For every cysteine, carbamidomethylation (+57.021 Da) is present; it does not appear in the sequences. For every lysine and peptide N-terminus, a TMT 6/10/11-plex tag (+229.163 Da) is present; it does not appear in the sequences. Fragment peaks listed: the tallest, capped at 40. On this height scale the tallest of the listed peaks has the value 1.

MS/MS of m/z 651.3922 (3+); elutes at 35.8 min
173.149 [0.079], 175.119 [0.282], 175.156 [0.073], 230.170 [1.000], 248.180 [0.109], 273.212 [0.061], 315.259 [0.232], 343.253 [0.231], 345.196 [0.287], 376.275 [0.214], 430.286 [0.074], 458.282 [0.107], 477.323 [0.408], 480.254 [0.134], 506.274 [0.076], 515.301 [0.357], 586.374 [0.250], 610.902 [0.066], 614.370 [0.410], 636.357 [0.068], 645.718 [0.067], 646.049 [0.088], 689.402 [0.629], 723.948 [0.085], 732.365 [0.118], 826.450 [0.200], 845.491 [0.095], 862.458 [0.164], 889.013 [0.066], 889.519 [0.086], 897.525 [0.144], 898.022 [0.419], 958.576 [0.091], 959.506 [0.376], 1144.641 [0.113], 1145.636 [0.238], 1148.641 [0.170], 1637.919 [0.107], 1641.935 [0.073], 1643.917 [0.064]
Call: KEFKPEISMR, strong
Monoisotopic mass: 1951.1533 Da; Mass error: +0.7 ppm; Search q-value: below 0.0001; Source protein: Protein diaphanous homolog 3 (DIAPH3, Q9NSV4); Protein positions: 638-647; Taxon: Homo sapiens; Stretches of unproven order: K1-K4, P5-E6, I7-M9
Fragment ions:
173.149 [0.079] unassigned, 175.119 [0.282] y1, 175.156 [0.073] unassigned, 230.170 [1.000] whole tag, 248.180 [0.109] unassigned, 273.212 [0.061] unassigned, 315.259 [0.232] unassigned, 343.253 [0.231] unassigned, 345.196 [0.287] unassigned, 376.275 [0.214] unassigned, 430.286 [0.074] unassigned, 458.282 [0.107] unassigned, 477.323 [0.408] unassigned, 480.254 [0.134] unassigned, 506.274 [0.076] y4, 515.301 [0.357] unassigned, 586.374 [0.250] unassigned, 610.902 [0.066] b4++, 614.370 [0.410] unassigned, 636.357 [0.068] unassigned, 645.718 [0.067] prec-NH3+++, 646.049 [0.088] prec-NH3+++ 13C, 689.402 [0.629] unassigned, 723.948 [0.085] b6++, 732.365 [0.118] y6, 826.450 [0.200] unassigned, 845.491 [0.095] unassigned, 862.458 [0.164] unassigned, 889.013 [0.066] unassigned, 889.519 [0.086] b9++, 897.525 [0.144] unassigned, 898.022 [0.419] unassigned, 958.576 [0.091] unassigned, 959.506 [0.376] unassigned, 1144.641 [0.113] unassigned, 1145.636 [0.238] unassigned, 1148.641 [0.170] unassigned, 1637.919 [0.107] unassigned, 1641.935 [0.073] unassigned, 1643.917 [0.064] unassigned

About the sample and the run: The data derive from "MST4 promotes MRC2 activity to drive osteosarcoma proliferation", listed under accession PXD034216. The sample analysed here came from Homo sapiens. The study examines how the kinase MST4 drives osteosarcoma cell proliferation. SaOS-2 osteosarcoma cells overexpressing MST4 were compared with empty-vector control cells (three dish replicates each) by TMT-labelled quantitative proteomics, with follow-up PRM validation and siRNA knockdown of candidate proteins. Experimental condition: strain: SaOS-2; material: osteosarcoma cells; tmt mix: MST4 overexpression and empty vector control, three replicates each. Digest: trypsin. Which instrument and fragmentation? Orbitrap Fusion and HCD.